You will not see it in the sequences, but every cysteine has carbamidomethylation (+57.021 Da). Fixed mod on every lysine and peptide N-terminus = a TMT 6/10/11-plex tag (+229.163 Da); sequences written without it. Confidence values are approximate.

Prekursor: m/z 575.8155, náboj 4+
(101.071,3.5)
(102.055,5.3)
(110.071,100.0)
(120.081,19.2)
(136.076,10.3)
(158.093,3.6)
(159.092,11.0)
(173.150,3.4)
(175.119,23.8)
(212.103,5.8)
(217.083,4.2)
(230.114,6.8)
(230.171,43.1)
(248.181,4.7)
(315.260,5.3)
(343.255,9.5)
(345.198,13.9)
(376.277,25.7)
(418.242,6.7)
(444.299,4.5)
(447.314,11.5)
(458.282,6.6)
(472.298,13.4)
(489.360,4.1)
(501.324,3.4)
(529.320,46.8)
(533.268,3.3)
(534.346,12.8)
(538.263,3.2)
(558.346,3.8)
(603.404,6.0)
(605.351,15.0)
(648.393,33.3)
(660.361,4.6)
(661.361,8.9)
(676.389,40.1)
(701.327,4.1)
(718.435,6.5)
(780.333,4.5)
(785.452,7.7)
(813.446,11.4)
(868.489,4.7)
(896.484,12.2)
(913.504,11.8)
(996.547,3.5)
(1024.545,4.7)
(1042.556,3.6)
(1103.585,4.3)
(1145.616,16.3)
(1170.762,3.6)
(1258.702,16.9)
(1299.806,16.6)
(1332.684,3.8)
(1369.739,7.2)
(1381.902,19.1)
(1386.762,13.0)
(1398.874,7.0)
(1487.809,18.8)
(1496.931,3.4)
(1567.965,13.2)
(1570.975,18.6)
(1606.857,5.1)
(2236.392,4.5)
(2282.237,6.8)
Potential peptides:
* LEGFHTQISKYFSER, confident
PTMs: only the fixed ones
Calculated mass: 2299.2367 Da
Precursor mass error: -1.6 ppm
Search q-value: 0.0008
Organism: Homo sapiens
Precursor neutral mass: 2299.233 Da
Identified fragments: 101.071 is imm. Q; 102.055 is imm. E; 110.071 is imm. H; 120.081 is imm. F; 136.076 is imm. Y; 158.093 is y1-NH3; 175.119 is y1; 212.103 is int(TQ-H2O); 217.083 is int(SE); 230.114 is int(TQ); 230.171 is intact tag; 315.260 is a1; 343.255 is b1; 444.299 is a2; 472.298 is b2; 501.324 is a3; 529.320 is b3; 538.263 is y4; 648.393 is a4; 676.389 is b4; 701.327 is y5; 785.452 is a5; 813.446 is b5; 896.484 is b6-H2O; 1024.545 is b7-H2O; 1042.556 is b7; 1145.616 is y7; 1258.702 is y8; 1369.739 is y9-NH3; 1386.762 is y9; 1487.809 is y10; 1606.857 is y11-H2O

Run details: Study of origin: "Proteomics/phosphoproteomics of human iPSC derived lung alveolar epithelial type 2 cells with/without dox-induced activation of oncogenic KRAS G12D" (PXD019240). Source organism: Homo sapiens. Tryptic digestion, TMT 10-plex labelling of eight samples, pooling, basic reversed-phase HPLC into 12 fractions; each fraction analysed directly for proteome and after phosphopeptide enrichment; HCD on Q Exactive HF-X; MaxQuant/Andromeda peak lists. Protein cleavage by trypsin. Measured on Q Exactive HF-X. Charge deconvolution was applied to those fragments whose charge was readable.